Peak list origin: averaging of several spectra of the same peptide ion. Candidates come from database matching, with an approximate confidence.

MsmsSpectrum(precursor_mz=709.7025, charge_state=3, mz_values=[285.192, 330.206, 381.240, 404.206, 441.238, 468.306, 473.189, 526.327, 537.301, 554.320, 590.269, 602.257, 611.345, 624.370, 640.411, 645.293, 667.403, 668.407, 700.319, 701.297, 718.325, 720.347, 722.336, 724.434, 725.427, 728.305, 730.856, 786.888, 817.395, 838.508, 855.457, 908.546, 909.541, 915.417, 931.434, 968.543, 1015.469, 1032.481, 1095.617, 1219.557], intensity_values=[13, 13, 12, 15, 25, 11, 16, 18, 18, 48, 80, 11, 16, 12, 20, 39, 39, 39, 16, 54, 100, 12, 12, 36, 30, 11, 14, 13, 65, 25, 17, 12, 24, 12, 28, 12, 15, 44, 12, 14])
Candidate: AGLAQ[Deamidated]LIGLAGETNVQGEEQK (tentative) or AGLAQLIGLAGETN[Deamidated]VQGEEQK (tentative)
Fragment assignments, assuming the first: 404.206 = y3, 590.269 = y5, 718.325 = y6, 817.395 = y7, 931.434 = y8, 1032.481 = y9, 645.293 = y12²⁺, 786.888 = y15²⁺, 838.508 = b9, 909.541 = b10, 700.319 = y6-H2O, 701.297 = y6-NH3, 1015.469 = y9-NH3, 537.301 = b6-H2O

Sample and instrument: organism=Zea mays. Fragmentation was done with CID.